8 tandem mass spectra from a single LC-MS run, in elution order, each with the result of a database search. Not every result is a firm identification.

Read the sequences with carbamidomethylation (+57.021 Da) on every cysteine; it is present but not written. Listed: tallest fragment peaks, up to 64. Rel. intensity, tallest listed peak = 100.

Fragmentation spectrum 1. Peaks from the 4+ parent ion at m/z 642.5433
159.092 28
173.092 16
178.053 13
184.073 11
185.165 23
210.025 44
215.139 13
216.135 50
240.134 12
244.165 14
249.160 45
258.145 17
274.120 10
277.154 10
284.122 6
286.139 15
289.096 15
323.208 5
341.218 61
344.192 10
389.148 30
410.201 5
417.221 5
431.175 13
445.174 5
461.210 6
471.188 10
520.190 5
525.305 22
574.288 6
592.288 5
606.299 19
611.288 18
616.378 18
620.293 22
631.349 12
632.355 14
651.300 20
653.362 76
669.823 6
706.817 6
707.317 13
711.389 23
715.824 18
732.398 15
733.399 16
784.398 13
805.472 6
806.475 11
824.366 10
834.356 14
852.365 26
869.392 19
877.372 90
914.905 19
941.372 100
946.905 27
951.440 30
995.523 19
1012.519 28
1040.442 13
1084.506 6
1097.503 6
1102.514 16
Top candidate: DGITASKPEGTGWSHVPMCMQM[Oxidation]K with an M+3 precursor (15%); or DGITASKPEGTGWSHVPMCM[Oxidation]QMK with an M+3 precursor (10%); or DGITASKPEGTGWSHVPM[Oxidation]CMQMK with an M+3 precursor (5%)
Too few site-determining ions to place the modification firmly.
Assigned peaks, assuming the first: 159.092 is imm(W) | 258.145 is a3 | 286.139 is b3 | 471.188 is y7 2+ | 574.288 is b17 3+ | 877.372 is y7-CH4SO | 941.372 is y7 | 1040.442 is y8 | 1097.503 is b12-NH3

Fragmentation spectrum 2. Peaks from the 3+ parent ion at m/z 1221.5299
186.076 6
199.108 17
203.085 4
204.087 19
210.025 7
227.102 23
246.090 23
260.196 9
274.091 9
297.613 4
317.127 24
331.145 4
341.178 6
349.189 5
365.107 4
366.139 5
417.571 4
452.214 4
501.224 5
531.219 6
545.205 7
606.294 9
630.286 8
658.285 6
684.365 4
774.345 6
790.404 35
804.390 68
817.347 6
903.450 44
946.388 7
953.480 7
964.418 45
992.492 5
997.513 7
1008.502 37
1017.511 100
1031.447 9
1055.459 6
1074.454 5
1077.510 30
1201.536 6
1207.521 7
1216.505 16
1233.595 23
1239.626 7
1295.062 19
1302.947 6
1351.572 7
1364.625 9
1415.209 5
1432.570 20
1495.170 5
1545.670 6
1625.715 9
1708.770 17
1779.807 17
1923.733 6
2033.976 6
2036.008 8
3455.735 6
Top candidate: [Carbamyl]-AMAQEKDEQPEAGGCTHASEQMGVLCPTGCELK (30%)
Assigned peaks: 246.090 is b2 | 260.196 is y2 | 317.127 is b3 | 331.145 is internal MAQ | 545.205 is internal PTGCE | 606.294 is y5 | 658.285 is internal PTGCEL | 804.390 is y7 | 817.347 is b7 | 946.388 is b8 | 964.418 is y8 | 1074.454 is b9 | 1077.510 is y9 | 1233.595 is y11 | 1295.062 is y24 2+ | 1364.625 is y12 | 1708.770 is y15 | 1779.807 is y16

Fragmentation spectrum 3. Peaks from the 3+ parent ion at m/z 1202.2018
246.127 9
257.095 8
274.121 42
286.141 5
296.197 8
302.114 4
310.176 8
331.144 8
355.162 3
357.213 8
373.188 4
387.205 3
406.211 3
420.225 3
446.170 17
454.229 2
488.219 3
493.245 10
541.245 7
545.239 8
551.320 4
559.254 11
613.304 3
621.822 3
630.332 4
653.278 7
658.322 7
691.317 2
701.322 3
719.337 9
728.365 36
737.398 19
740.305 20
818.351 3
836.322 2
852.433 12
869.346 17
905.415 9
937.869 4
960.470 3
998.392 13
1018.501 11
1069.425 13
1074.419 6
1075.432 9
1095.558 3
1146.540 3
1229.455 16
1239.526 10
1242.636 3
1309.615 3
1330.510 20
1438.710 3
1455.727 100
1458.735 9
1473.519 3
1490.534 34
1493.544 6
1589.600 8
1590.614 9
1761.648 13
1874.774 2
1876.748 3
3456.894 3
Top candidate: FYHPQREGGTLSRLSLGDVCTCAEESCSMQK with an M+1 precursor (50%); or FYHPQ[Deamidated]REGGTLSRLSLGDVCTCAEESCSMQK (40%)
Deamidation and a 13C precursor both add about 1 Da.
Taxon: Salmo salar
Assigned peaks, assuming the first: 286.141 is internal LGD | 406.211 is y3 | 493.245 is y4 | 653.278 is y5 | 740.305 is y6 | 869.346 is y7 | 937.869 is y16 2+ | 998.392 is y8 | 1069.425 is y9 | 1229.455 is y10 | 1330.510 is y11 | 1473.519 is y12-NH3 | 1490.534 is y12 | 1589.600 is y13 | 1590.614 is y13 isotope | 1761.648 is y15

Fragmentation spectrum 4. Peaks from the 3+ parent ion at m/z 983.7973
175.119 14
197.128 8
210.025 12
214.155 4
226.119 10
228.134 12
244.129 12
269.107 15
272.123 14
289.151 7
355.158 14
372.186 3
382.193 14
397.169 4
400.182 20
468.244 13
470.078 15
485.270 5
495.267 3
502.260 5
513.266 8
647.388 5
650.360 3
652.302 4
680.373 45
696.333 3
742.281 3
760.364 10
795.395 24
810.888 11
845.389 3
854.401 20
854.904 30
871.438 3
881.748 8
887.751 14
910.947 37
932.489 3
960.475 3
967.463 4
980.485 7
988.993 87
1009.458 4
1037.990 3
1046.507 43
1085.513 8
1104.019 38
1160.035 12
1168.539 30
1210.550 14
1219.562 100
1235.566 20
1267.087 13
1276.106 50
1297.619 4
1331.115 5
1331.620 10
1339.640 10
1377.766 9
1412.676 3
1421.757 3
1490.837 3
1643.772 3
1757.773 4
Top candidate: N[Deamidated]GVQLTEDDGVLSTGARPNNDDTYQIR (98%)
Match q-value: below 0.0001
Assigned peaks: 175.119 is y1 | 228.134 is internal VQ | 244.129 is a3 | 272.123 is b3 | 372.186 is a4 | 400.182 is b4 | 485.270 is a5 | 513.266 is b5 | 680.373 is y5 | 696.333 is y11 2+ | 760.364 is y13 2+ | 795.395 is y6 | 810.888 is y14 2+ | 845.389 is y15-H2O 2+ | 854.401 is y15 2+ | 854.904 is y15 2+ isotope | 910.947 is y16 2+ | 960.475 is y17 2+ | 980.485 is y18-NH3 2+ | 988.993 is y18 2+ | 1037.990 is y19-NH3 2+ | 1046.507 is y19 2+ | 1104.019 is y20 2+ | 1160.035 is y21-NH3 2+ | 1168.539 is y21 2+ | 1210.550 is y22-NH3 2+ | 1235.566 is y10 | 1267.087 is y23-NH3 2+ | 1331.115 is y24-NH3 2+ | 1331.620 is y24-NH3 2+ isotope | 1339.640 is y24 2+

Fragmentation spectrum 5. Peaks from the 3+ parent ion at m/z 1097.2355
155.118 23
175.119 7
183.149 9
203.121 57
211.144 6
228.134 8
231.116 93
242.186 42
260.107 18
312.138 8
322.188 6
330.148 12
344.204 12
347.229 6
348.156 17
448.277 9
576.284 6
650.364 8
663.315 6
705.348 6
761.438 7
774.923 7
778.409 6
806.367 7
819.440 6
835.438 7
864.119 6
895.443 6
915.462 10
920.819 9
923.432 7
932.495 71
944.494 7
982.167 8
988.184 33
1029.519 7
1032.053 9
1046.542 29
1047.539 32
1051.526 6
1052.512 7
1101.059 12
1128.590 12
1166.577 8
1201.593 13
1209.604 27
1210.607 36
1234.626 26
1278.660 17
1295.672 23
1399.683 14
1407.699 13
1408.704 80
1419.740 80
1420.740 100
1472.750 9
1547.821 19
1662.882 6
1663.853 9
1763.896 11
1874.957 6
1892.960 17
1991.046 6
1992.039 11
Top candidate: VMIKPYSPMTFVQTDKPIYNP[Oxidation]GQTVNFR with an M+2 precursor (30%); or VMIKPYSPMTFVQTDKP[Oxidation]IYNPGQTVNFR with an M+2 precursor (5%)
Too few site-determining ions to place the modification firmly.
Assigned peaks, assuming the first: 175.119 is y1 | 203.121 is a2 | 228.134 is b4-NH3 2+ | 231.116 is b2 | 312.138 is internal PMT-H2O | 322.188 is y2 | 330.148 is internal PMT | 344.204 is b3 | 348.156 is internal PYS | 576.284 is internal PMTFV | 819.440 is b7 | 982.167 is y25 3+ | 1029.519 is b9-H2O | 1047.539 is b9 | 1295.672 is b11 | 1399.683 is y24-H2O 2+ | 1408.704 is y24 2+ | 1472.750 is y25 2+

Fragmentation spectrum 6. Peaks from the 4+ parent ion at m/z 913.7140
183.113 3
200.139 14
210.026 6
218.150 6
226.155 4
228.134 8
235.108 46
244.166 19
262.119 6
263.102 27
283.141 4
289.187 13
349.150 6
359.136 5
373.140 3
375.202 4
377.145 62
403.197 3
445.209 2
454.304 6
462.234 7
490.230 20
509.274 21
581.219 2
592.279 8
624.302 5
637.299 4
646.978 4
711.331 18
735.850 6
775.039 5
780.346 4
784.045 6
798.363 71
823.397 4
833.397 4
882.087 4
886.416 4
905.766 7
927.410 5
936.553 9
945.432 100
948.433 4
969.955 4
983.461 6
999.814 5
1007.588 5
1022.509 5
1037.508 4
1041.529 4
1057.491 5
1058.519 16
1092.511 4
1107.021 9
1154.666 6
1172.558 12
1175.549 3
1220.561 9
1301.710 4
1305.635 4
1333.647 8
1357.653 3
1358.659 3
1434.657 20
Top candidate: YDVLRDSNAGELHVSDGHFVHFFAPANLSPLPK with an M+2 precursor (90%)
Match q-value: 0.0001
Assigned peaks: 226.155 is y2-H2O | 244.166 is y2 | 283.141 is internal PAN | 454.304 is y4 | 735.850 is b13 2+ | 886.416 is b16 2+ | 936.553 is y9 | 945.432 is b8-H2O | 983.461 is b18 2+ | 1007.588 is y10 | 1154.666 is y11 | 1220.561 is b11 | 1301.710 is y12 | 1333.647 is b12 | 1357.653 is b24 2+

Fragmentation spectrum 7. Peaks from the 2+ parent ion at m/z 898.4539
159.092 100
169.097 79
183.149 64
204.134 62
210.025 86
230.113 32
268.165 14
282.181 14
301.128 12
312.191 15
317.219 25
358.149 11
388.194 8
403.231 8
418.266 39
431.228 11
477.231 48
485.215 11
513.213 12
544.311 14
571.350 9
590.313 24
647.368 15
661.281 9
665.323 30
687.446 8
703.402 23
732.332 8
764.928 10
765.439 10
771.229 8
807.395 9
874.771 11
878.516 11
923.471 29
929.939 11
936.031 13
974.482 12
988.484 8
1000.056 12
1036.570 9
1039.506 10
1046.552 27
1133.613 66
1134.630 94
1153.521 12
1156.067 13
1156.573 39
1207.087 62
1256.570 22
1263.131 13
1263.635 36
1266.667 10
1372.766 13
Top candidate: TAGWNMPLGYLIDQSK with an M+2 precursor (90%)
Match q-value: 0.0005 | Taxon: Salmo salar
Assigned peaks: 159.092 is imm(W) | 230.113 is b3 | 268.165 is internal PLG | 358.149 is internal GWN | 431.228 is internal PLGY | 477.231 is y4 | 513.213 is b5-NH3 | 544.311 is internal PLGYL | 590.313 is y5 | 661.281 is b6 | 703.402 is y6 | 923.471 is y8 | 1036.570 is y9 | 1133.613 is y10

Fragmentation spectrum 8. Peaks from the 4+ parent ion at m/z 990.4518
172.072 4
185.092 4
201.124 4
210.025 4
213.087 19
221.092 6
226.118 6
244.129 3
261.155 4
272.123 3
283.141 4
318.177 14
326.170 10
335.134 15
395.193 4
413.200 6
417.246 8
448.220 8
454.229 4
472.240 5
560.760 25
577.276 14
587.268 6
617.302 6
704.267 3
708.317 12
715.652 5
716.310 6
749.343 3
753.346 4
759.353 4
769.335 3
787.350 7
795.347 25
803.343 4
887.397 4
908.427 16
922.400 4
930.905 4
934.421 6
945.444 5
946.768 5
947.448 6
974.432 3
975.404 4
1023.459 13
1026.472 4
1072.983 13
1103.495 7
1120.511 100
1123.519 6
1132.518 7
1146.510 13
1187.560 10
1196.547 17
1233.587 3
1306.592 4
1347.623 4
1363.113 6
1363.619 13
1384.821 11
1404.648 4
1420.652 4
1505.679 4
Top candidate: VDKEDEAFQESNLMHSIN[Deamidated]GFVYGNLPDLSMCVGNK (60%); or VDKEDEAFQESNLMHSINGFVYGNLPDLSMCVGNK with an M+1 precursor (25%); or VDKEDEAFQESNLMHSINGFVYGN[Deamidated]LPDLSMCVGNK (5%)
Deamidation and a 13C precursor both add about 1 Da.
Taxon: Salmo salar
Assigned peaks, assuming the first: 172.072 is internal GN | 185.092 is internal PD-CO | 201.124 is internal SI | 213.087 is internal PD | 221.092 is internal YG | 244.129 is y2-NH3 | 261.155 is y2 | 318.177 is y3 | 326.170 is b3-NH3 | 335.134 is internal YGN | 413.200 is internal PDLS | 417.246 is y4 | 448.220 is internal YGNL | 454.229 is b4-H2O | 472.240 is b4 | 560.760 is y10 2+ | 577.276 is y5 | 587.268 is b5 | 617.302 is y11 2+ | 708.317 is y6 | 716.310 is b6 | 753.346 is b13 2+ | 759.353 is a7 | 769.335 is b7-H2O | 787.350 is b7 | 795.347 is y7 | 887.397 is b15 2+ | 908.427 is y8 | 922.400 is b16-NH3 2+ | 930.905 is b16 2+ | 934.421 is b8 | 1023.459 is y9 | 1103.495 is y10-NH3 | 1120.511 is y10 | 1196.547 is b21 2+ | 1233.587 is y11 | 1306.592 is b23 2+ | 1347.623 is y12 | 1363.619 is b24 2+ | 1404.648 is y13 | 1505.679 is b13

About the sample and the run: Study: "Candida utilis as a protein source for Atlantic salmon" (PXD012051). The sample analysed here came from Salmo salar. Enzyme: trypsin. MS used: Q Exactive.